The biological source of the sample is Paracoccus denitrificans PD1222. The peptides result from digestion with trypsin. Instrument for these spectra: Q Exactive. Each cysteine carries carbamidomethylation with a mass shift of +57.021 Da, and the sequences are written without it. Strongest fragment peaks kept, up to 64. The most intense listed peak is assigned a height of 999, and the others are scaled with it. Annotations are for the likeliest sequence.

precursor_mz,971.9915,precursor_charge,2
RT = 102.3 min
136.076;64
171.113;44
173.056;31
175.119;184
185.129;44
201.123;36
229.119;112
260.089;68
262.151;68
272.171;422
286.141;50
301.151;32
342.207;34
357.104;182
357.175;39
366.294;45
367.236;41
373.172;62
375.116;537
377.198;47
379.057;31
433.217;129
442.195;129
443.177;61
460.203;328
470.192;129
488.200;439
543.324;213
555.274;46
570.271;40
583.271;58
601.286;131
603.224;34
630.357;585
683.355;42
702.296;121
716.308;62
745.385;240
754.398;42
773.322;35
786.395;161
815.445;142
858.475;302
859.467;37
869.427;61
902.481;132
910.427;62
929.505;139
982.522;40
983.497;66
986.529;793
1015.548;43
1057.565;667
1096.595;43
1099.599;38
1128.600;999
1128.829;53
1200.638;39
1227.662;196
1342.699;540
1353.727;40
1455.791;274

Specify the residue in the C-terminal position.
Arginine, i.e. R.

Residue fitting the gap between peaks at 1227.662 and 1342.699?
For a gap of 115.037, the match is aspartate (D), with residue mass 115.027.

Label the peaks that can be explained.
175.119  y1+
543.324  y5+
630.357  y6+
745.385  y7+
858.475  y8+
929.505  y9+
986.529  y10+
1057.565  y11+
1128.600  y12+
1227.662  y13+
1342.699  y14+
1455.791  y15+
173.056  b2+
260.089  b3+
375.116  b4+
488.200  b5+
601.286  b6+
716.308  b7+
357.104  b4-H2O+
470.192  b5-H2O+
583.271  b6-H2O+
460.203  a5+
171.113  internal VA
185.129  internal AI
201.123  internal DI-CO
229.119  internal DI
286.141  internal DVA
357.175  internal DVAA
373.172  internal GSDI

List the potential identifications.
DGSDIIDVAAGAIDSPTGLR, confident, 99%

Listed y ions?
y1, y5, y6, y7, y8, y9, y10, y11, y12, y13, y14 and y15.

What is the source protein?
Glutathione-dependent formaldehyde-activating, GFA (Pden_2806, A1B5U6), residues 86 to 105.